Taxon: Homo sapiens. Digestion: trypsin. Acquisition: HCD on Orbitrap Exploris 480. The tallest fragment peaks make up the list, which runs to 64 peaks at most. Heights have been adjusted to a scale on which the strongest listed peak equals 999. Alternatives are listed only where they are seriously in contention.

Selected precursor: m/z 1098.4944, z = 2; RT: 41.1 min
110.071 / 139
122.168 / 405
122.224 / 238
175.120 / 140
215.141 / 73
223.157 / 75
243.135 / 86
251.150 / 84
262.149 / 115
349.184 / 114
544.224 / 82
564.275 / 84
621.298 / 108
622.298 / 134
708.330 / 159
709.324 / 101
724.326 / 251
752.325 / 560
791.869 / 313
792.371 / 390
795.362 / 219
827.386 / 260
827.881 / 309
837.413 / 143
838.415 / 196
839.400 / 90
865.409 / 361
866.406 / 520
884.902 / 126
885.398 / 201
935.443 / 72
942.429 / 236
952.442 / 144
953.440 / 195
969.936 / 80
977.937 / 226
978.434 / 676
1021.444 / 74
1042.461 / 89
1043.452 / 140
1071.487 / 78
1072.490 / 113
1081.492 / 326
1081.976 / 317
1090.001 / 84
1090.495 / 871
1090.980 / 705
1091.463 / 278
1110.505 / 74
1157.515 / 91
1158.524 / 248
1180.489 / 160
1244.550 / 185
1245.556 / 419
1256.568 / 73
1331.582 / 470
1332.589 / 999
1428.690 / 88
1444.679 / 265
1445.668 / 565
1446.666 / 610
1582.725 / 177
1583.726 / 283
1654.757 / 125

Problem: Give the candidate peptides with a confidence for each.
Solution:
  LEGEDAHLSSSQFSSGSQSSR (0.99)

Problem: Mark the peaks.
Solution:
110.071  imm H
175.120  y1
215.141  a2
243.135  b2
262.149  y2
349.184  y3
544.224  b5
564.275  y5
621.298  y6
708.330  y7
724.326  a7
752.325  b7
795.362  y8
837.413  a8
865.409  b8
942.429  y9
952.442  b9
1157.515  y11
1244.550  y12
1331.582  y13
1444.679  y14